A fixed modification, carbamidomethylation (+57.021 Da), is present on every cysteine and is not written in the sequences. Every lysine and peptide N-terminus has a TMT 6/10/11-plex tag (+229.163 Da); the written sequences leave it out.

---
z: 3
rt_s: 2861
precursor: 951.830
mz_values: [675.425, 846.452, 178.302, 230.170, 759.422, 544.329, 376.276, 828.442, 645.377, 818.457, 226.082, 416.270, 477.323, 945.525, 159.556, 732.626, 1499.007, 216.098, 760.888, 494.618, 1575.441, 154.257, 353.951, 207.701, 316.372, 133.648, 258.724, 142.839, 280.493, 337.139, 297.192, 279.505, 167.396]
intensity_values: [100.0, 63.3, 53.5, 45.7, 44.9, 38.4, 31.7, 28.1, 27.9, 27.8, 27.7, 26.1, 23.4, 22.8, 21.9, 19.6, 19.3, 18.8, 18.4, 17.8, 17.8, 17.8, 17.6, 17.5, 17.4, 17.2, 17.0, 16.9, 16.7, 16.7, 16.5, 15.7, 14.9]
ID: SVQTNSVQNQGSSSQNTTTPTTK 90%
PTMs: only the fixed ones | Elemental formula: C110[13C]8H199N33[15N]2O46 | Calculated mass: 2852.4518 Da | Share of listed intensity explained: 58% | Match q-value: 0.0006 | Species: Mus musculus | Neutral mass: 2852.468 Da | Stretches of unproven order: S1-V2, Q8-T19, P20-T21
Marked peaks:
ion	m/z
internal-TN	216.098
intact tag	230.170
y1	376.276
b2	416.270
y2	477.323
b3	544.329
b4	645.377
y4	675.425
b5	759.422
y13-H2O^2	760.888
a6	818.457
b6-H2O	828.442
b6	846.452
b7	945.525

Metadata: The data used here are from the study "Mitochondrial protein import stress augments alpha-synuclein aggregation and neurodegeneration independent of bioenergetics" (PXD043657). The sample was obtained from Mus musculus. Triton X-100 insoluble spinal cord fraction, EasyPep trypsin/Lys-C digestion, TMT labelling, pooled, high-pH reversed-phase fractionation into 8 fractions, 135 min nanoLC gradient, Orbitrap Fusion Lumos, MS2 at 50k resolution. Enzyme used for proteolysis: trypsin. Note that the instrument was Orbitrap Fusion Lumos.